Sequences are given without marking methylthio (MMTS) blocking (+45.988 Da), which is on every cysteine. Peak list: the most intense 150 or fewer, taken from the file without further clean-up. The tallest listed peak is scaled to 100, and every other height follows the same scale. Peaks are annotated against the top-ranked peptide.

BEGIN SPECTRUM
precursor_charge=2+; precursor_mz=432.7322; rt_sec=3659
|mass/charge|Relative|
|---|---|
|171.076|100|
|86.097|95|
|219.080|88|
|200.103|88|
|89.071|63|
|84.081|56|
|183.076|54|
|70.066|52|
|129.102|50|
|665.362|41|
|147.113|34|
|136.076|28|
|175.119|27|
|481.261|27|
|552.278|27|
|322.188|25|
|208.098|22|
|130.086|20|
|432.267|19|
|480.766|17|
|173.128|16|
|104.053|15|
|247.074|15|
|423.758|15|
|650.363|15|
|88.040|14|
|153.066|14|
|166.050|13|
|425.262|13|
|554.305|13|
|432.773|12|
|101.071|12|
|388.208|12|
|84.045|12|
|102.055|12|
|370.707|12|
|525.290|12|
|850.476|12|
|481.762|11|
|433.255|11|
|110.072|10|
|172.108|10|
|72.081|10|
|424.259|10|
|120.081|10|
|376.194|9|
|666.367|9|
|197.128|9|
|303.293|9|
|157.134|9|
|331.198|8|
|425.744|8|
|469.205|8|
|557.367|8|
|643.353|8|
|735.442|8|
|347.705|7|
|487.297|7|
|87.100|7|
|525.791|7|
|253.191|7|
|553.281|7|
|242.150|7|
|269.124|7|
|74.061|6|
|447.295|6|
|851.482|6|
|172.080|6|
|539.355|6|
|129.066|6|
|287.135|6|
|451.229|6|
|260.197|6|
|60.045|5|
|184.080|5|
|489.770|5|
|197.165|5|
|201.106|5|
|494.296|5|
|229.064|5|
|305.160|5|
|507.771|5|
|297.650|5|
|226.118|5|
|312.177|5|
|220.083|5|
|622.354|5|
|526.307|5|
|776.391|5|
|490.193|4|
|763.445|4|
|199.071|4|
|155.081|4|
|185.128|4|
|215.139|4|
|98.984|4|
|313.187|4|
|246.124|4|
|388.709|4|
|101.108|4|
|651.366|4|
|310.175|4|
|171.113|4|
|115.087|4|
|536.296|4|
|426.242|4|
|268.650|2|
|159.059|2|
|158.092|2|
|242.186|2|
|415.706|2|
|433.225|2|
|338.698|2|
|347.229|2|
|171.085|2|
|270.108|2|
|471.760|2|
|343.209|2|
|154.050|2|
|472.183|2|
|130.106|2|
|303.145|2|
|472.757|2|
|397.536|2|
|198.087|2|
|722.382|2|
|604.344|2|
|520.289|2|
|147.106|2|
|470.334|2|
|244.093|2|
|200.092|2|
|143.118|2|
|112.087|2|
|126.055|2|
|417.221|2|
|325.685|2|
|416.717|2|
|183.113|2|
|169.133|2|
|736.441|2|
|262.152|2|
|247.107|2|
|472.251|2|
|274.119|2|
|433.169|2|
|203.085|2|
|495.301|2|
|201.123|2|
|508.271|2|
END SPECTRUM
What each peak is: y1+ +R 175.12, y2+ +F 322.19, y3+ +E 451.23, y4+ +T 552.28, y5+ +L 665.36, b2+ +AQ 200.10, b3+ +L 313.19, y1-NH3+ 158.09, y2-NH3+ 305.16, y6-NH3+ 776.39, y6-H2O++ 388.21, b2-NH3+ 183.08, a2+ 172.11, immonium T 74.06, immonium E-H2O 84.05, immonium L/I 86.10, immonium Q 101.07, immonium E 102.06, immonium R-NH3 112.09, immonium F 120.08, immonium L/I 13C 87.10, b2-NH3+ 13C 184.08, b2+ 13C 201.11, y6-H2O++ 13C 388.71, y4+ 13C 553.28, y5+ 13C 666.37
Ranked matches:
1. AQLTEFR (confidence 98%)
Elemental formula: C38H61N11O12
Theoretical neutral mass: 863.4501 Da
Precursor mass error: -0.3 ppm
Backbone bonds with an ion: 5 of 6
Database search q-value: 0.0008
Neutral mass: 863.450 Da
Looks chimeric with: DMAQSIYRPSK/3 at m/z 432.55, with y1+ 147.11, b2+ 247.07, y3+ 331.20, y4+ 487.30, y5+ 650.36, y6+ 763.45, y7+ 850.48

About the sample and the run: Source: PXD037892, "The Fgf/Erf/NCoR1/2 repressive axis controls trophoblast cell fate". The biological material was derived from Mus musculus. Anti-FLAG M2 co-immunoprecipitation from nuclear extracts of Tbl1x-3xFlag trophoblast stem cells; on-bead trypsin/LysC digestion; nano RSLC coupled to Orbitrap Fusion Lumos or Q Exactive HF. Sample conditions: strain: TSGFP trophoblast stem cell line; material: trophoblast stem cells; genotype: Tbl1x-3xFlag overexpression; treatment: PD0325901; dose: 3 µM; extract: anti-FLAG co-immunoprecipitation of nuclear extract, on-bead digest; method: Q Exactive HF. Proteolytic enzyme: trypsin. Fragmentation mode: HCD.